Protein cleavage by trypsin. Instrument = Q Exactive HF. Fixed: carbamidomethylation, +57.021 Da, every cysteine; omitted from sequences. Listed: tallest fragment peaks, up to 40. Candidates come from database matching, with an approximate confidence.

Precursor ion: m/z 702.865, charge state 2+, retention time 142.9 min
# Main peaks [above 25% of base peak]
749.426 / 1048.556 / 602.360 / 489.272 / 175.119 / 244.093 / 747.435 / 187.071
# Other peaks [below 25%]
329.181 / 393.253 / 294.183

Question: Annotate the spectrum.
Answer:
175.12: y1
489.27: y4
602.36: y5
749.43: y6
1048.56: y9
187.07: b2
244.09: b3

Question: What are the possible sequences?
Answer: GEGLGNQFLSNIR (confidence 0.99)

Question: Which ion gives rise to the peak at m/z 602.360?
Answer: Assignment for m/z 602.360: y5, i.e. the last 5 residues (LSNIR), charge 1+.

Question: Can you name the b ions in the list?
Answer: b2 and b3.